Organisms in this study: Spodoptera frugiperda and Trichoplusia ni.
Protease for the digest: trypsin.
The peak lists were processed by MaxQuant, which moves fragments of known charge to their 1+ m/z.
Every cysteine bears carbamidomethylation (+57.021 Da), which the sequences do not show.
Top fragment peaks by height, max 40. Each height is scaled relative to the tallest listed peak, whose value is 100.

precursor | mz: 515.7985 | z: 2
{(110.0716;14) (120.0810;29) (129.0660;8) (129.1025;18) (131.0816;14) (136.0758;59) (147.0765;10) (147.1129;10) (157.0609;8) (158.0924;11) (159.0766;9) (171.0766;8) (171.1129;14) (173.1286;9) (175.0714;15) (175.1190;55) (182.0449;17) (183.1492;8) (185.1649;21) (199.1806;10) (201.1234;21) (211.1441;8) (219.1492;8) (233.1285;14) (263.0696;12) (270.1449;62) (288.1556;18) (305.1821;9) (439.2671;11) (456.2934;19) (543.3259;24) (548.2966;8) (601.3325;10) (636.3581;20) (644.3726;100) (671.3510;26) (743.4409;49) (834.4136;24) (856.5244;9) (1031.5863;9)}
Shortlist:
  SSLVTSPLAR (confidence 0.99)
Elemental formula: C44H79N13O15
Precursor mass error: +0.6 ppm
Bond coverage: 6 of 9
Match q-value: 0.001
Measured neutral mass: 1029.582 Da
Residues whose order the peaks leave open: P7-A9
Peak identities:
| m/z | ion |
|---|---|
| 147.08 | a2 |
| 157.06 | b2-H2O |
| 158.09 | y1-NH3 |
| 173.13 | int(SL-CO) |
| 175.07 | b2 |
| 175.12 | y1 |
| 183.15 | int(PL-CO) |
| 201.12 | int(SL) |
| 211.14 | int(PL) |
| 270.14 | b3-H2O |
| 288.16 | b3 |
| 439.27 | y4-NH3 |
| 456.29 | y4 |
| 543.33 | y5 |
| 644.37 | y6 |
| 743.44 | y7 |
| 856.52 | y8 |